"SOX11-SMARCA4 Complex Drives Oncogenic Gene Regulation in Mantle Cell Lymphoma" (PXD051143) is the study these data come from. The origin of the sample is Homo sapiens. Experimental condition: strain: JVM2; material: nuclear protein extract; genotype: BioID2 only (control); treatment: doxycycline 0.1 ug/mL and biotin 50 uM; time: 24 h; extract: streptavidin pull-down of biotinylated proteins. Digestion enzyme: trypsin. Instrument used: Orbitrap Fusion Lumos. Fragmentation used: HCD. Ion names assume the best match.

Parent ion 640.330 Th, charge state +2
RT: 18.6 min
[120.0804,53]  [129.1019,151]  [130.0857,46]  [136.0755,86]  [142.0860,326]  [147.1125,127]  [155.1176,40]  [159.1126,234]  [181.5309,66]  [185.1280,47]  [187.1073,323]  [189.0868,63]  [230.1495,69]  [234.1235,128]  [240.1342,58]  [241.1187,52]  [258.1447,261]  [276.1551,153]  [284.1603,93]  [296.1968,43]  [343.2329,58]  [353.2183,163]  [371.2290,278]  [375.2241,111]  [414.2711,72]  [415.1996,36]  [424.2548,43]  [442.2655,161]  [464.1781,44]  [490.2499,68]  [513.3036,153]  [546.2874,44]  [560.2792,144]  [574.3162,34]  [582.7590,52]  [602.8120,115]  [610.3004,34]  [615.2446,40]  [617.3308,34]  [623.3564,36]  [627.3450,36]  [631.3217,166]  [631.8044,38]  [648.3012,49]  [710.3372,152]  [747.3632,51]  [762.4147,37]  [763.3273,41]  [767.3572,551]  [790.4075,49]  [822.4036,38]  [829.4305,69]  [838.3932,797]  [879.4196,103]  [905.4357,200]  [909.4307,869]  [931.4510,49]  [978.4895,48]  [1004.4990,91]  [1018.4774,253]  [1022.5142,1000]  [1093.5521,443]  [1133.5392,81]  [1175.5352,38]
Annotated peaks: 147.1125 -> y1; 276.1551 -> y2; 375.2241 -> y3; 490.2499 -> y4; 710.3372 -> y6; 767.3572 -> y7; 838.3932 -> y8; 909.4307 -> y9; 1022.5142 -> y10; 1093.5521 -> y11; 258.1447 -> b2; 371.2290 -> b3; 442.2655 -> b4; 513.3036 -> b5; 627.3450 -> b7; 790.4075 -> b8; 905.4357 -> b9; 1004.4990 -> b10; 1133.5392 -> b11; 129.1019 -> y1-18; 130.0857 -> y1-17; 240.1342 -> b2-18; 241.1187 -> b2-17; 353.2183 -> b3-18; 424.2548 -> b4-18; 159.1126 -> a1; 230.1495 -> a2; 343.2329 -> a3; 414.2711 -> a4; 762.4147 -> a8; 631.3217 -> parent-18(2+); 185.1280 -> int AL; 136.0755 -> immonium Y
Possible sequences:
  K(+58.01)ALAAGGYDVEK | 75%
  something unlisted | 25%
Precursor neutral mass: 1278.645 Da